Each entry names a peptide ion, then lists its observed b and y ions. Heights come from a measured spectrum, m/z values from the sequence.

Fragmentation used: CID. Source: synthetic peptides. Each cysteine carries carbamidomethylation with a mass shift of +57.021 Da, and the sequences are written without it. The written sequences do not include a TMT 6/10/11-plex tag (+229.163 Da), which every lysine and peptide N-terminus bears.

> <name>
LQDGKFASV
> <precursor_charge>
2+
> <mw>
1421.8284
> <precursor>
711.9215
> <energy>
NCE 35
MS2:
343.25 = 11 b1+; 471.31 = 9 b2+; 500.81 = 9 b5++; 574.35 = 18 b6++;
586.34 = 100 b3+; 609.87 = 40 b7++; 643.36 = 4 b4+; 653.38 = 27 b8++;
780.48 = 3 y5+; 837.50 = 94 y6+; 952.53 = 16 y7+; 1080.59 = 16 y8+

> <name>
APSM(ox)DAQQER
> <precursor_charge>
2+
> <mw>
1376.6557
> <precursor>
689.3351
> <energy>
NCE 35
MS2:
301.21 = 42 b1+; 631.32 = 100 y5+; 632.33 = 25 b4+; 747.35 = 42 b5+;
1077.46 = 33 y9+; 1203.55 = 8 b9+

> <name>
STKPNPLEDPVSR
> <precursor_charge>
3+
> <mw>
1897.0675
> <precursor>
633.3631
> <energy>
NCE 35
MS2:
388.26 = 6 b3++; 458.27 = 74 y4+; 493.81 = 11 b5++; 542.33 = 2 b6++;
573.30 = 3 y5+; 598.87 = 7 b7++; 663.40 = 12 b8++; 702.34 = 2 y6+;
720.91 = 100 b9++; 775.51 = 2 b3+; 791.44 = 2 y12++; 818.97 = 2 b11++;
862.49 = 3 b12++; 872.56 = 10 b4+; 912.48 = 3 y8+; 1123.57 = 2 y10+

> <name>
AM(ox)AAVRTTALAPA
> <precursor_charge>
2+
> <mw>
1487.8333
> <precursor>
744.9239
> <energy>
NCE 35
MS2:
301.21 = 2 b1+; 559.81 = 4 b9++; 616.36 = 19 b10++; 651.87 = 100 b11++;
700.40 = 4 b12++; 970.57 = 2 y10+; 1118.62 = 2 b9+; 1188.64 = 2 y12+;
1231.70 = 6 b10+; 1302.74 = 17 b11+

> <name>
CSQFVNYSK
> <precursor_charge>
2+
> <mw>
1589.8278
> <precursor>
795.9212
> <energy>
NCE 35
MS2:
376.28 = 42 y1+; 390.20 = 20 b1+; 420.24 = 2 y5++; 463.31 = 35 y2+;
477.23 = 18 b2+; 601.32 = 4 y8++; 605.29 = 38 b3+; 626.37 = 56 y3+;
740.41 = 100 y4+; 752.36 = 85 b4+; 839.48 = 53 y5+; 851.43 = 60 b5+;
965.47 = 55 b6+; 986.55 = 49 y6+; 1114.61 = 22 y7+; 1128.53 = 25 b7+;
1201.64 = 35 y8+; 1215.57 = 29 b8+